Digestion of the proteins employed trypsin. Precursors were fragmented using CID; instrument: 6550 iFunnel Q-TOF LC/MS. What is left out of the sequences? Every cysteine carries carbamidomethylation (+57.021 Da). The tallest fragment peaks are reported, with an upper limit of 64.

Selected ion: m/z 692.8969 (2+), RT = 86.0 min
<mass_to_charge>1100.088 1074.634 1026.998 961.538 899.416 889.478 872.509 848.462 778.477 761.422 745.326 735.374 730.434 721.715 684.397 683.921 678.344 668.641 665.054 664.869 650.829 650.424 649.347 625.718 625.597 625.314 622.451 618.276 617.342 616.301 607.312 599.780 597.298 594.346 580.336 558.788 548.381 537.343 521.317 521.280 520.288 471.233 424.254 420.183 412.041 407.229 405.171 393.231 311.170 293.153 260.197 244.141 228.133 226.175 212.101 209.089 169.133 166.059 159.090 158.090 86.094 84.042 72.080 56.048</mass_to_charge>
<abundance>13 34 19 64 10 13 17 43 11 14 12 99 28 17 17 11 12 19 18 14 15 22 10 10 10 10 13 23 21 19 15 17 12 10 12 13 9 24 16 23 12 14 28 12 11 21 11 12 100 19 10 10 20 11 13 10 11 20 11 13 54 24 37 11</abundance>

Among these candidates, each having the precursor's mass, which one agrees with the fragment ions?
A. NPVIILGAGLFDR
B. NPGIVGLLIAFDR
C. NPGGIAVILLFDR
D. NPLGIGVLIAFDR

(A)
b and y ions that find a matching peak: 12 for A, 2 for B, 1 for C and 1 for D.

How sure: very likely, 90%
Matched peaks: 72.080: immonium V; 86.094: immonium L/I; 158.090: y1-NH3; 212.101: b2; 293.153: b3-H2O; 311.170: b3; 407.229: b4-NH3; 420.183: y3-NH3; 424.254: b4; 537.343: b5; 607.312: y5; 650.424: b6; 678.344: y6; 684.397: precursor-NH3^2+; 735.374: y7; 778.477: b8; 848.462: y8; 961.538: y9; 1074.634: y10